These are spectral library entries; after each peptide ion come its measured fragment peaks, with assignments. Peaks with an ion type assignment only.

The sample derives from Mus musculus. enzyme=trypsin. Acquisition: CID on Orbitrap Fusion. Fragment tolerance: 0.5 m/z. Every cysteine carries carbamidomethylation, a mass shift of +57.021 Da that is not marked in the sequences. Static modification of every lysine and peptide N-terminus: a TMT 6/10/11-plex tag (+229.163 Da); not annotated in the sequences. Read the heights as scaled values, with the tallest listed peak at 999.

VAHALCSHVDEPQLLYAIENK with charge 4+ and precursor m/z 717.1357
366.80	35	y4 2+
376.36	130	y1
377.42	27	y1 M+1
473.28	94	y2-NH3
490.42	487	y2
491.50	120	y2 M+1
558.94	102	b13 3+
596.49	241	b14 3+
601.44	83	y3-H2O
602.48	135	y3-NH3
603.44	26	y3-NH3 M+1
619.47	528	y3
620.48	93	y3 M+1
634.29	703	b15 3+
688.64	999	b16 3+
732.50	210	y4
733.61	48	y4 M+1
750.16	422	b18 3+
785.54	24	y5-H2O
786.56	48	y5-NH3
793.01	569	b19 3+
803.64	140	y5
804.50	43	y5 M+1
894.23	173	b14 2+
950.80	293	b15 2+
966.68	30	y6
1032.44	121	b16 2+
1067.91	157	b17 2+
Certainty: 99%